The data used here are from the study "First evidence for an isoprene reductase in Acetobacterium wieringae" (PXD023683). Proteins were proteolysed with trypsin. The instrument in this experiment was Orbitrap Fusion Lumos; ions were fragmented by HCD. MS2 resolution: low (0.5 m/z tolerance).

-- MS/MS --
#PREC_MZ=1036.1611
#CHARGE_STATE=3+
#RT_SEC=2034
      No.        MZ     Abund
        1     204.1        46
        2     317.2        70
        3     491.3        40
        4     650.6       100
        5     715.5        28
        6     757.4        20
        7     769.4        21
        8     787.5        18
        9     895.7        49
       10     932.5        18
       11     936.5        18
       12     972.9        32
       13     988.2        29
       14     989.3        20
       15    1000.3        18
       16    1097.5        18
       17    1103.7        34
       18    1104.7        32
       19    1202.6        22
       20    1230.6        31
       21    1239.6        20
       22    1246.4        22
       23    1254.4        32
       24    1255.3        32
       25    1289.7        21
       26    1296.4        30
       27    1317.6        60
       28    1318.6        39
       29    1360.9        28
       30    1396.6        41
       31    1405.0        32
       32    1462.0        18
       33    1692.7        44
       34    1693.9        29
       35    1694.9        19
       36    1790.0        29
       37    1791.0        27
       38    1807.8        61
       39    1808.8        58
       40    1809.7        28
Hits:
1. DAISESDRNNQSPYDDPVMKEDIAVLGK (prob. 99%)
Mods: none
Calculated monoisotopic mass: 3105.4561 Da
Intensity explained: 64%
Bonds covered: 12 of 27
Order taken from the database: D1-I3, S6-Q11, P13-D15, P17-V18, M19-E21, I23-V25, G27-K28
Fragment assignments: [(204.1, "y2"), (317.2, "y3"), (650.6, "y12++"), (715.5, "y7"), (895.7, "y16++"), (936.5, "y25+++"), (1103.7, "y10"), (1202.6, "a11 or y11"), (1230.6, "b11"), (1254.4, "b22++"), (1296.4, "y23++"), (1317.6, "b12"), (1318.6, "b12 13C"), (1360.9, "y24++"), (1396.6, "b13-H2O"), (1692.7, "b15"), (1790.0, "y16"), (1791.0, "y16 13C"), (1807.8, "b16"), (1808.8, "b16 13C")]